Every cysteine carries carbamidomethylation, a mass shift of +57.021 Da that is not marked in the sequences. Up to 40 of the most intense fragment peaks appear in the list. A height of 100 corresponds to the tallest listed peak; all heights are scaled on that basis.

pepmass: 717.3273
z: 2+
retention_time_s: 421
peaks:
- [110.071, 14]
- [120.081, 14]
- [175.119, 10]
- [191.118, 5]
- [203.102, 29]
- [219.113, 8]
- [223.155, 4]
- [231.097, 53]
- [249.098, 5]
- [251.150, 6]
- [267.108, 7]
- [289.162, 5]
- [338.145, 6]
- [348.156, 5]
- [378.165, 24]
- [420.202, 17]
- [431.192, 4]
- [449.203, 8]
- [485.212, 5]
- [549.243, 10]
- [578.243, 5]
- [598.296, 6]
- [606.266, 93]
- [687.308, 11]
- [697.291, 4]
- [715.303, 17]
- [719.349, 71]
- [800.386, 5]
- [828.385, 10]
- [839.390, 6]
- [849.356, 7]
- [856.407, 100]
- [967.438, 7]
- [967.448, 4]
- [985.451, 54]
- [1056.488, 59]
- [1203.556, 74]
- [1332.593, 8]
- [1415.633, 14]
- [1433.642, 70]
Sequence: TEFAEHLGEMNR
Conf.: 0.99
Next best: none found
Elemental formula: C60H92N18O21S
Bonds covered: 11 of 11
Precursor neutral mass: 1432.640 Da
Stretches of unproven order: none
Marked peaks: 175.119 [y1+], 289.162 [y2+], 420.202 [y3+], 549.243 [y4+], 606.266 [y5+], 719.349 [y6+], 856.407 [y7+], 985.451 [y8+], 1056.488 [y9+], 1203.556 [y10+], 1332.593 [y11+], 231.097 [b2+], 378.165 [b3+], 449.203 [b4+], 578.243 [b5+], 715.303 [b6+], 828.385 [b7+], 967.438 [y8-H2O+], 431.192 [b4-H2O+], 697.291 [b6-H2O+], 203.102 [a2+], 687.308 [a6+], 1433.642 [prec+], 191.118 [FA-CO internal], 219.113 [FA internal], 223.155 [HL-CO internal], 249.098 [EH-H2O internal], 251.150 [HL internal], 267.108 [EH internal], 338.145 [AEH internal], 348.156 [EFA internal], 485.212 [FAEH internal], 110.071 [imm(H)], 120.081 [imm(F)]

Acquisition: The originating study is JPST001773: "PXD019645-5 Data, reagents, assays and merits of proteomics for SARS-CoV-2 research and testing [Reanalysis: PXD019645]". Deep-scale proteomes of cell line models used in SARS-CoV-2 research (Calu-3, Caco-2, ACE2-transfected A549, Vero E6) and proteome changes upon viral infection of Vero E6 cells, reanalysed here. The proteins underwent trypsin digestion. The experiment used Orbitrap Fusion Lumos as its mass spectrometer.